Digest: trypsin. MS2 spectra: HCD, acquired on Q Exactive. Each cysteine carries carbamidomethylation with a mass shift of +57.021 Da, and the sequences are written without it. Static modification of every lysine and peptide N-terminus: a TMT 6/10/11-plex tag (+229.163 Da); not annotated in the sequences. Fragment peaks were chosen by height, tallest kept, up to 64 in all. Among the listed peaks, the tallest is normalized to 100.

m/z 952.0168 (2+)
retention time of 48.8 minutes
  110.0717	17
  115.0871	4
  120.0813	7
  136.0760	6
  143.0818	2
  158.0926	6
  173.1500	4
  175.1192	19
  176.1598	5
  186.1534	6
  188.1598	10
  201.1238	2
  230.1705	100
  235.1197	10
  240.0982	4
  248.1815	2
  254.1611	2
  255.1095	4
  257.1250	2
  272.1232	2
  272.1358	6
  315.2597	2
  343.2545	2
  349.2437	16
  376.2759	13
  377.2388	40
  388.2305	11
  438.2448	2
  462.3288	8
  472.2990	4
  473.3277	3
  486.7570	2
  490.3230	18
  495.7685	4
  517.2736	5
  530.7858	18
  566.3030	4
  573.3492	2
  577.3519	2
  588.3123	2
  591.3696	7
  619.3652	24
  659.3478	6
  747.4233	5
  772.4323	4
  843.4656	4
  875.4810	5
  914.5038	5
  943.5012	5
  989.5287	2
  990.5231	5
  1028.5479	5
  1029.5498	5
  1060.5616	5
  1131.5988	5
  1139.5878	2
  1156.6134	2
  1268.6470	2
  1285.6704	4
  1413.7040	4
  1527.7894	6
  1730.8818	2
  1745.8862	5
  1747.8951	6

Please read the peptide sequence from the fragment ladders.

At charge 2+, a precursor m/z of 952.0168 gives a neutral mass of 1902.019 Da.

From a start of water plus a proton (19.018), the y ions read from the C-terminal end:
y1 175.1192: +156.1014 = R
y3 388.2305: +213.1113 = a gap, perhaps G + R, or N + V
y4 517.2736: +129.0431 = E
y5 588.3123: +71.0387 = A
y6 659.3478: +71.0355 = A
y7 772.4323: +113.0845 = L/I
y8 843.4656: +71.0333 = A
y9 914.5038: +71.0382 = A
y10 1028.5479: +114.0441 = N
y11 1156.6134: +128.0655 = Q
y13 1413.7040: +257.0906 = a gap, perhaps C(+57.02) + P, or E + Q
From the final y ion to the full peptide (MH+): 489.32 = a gap, perhaps F + L/I, after taking off the terminal +229.16

b ions in order from the N-terminus, measured from a proton (1.007):
b1 377.2388: +376.2315 = F with the terminal +229.16
b2 490.3230: +113.0842 = L/I
b3 619.3652: +129.0422 = E
b4 747.4233: +128.0581 = Q
b5 875.4810: +128.0577 = Q
b6 989.5287: +114.0477 = N
b7 1060.5616: +71.0329 = A
b8 1131.5988: +71.0372 = A

So far the sequence reads FLEQQNAALAAE<213.1113>R, with masses in place of the unread parts. L = Leu or Ile.

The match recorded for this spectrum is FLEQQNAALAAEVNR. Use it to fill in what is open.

VN weighs 213.111, for the gap of 213.1113.
Its calculated mass is 1902.016 Da, and the precursor gives 1902.019.

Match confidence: confident
Explained peaks: 115.0871 [AA-28 internal]; 120.0813 [imm. F]; 143.0818 [AA internal]; 158.0926 [y1-17]; 175.1192 [y1]; 230.1705 [whole tag]; 257.1250 [QQ internal]; 272.1232 [AAE internal]; 272.1358 [y2-17]; 349.2437 [a1]; 377.2388 [b1]; 388.2305 [y3]; 462.3288 [a2]; 490.3230 [b2]; 517.2736 [y4]; 588.3123 [y5]; 591.3696 [a3]; 619.3652 [b3]; 659.3478 [y6]; 747.4233 [b4]; 772.4323 [y7]; 843.4656 [y8]; 875.4810 [b5]; 914.5038 [y9]; 943.5012 [precursor-17^2]; 989.5287 [b6]; 1028.5479 [y10]; 1029.5498 [y10 iso1]; 1060.5616 [b7]; 1131.5988 [b8]; 1139.5878 [y11-17]; 1156.6134 [y11]; 1413.7040 [y13]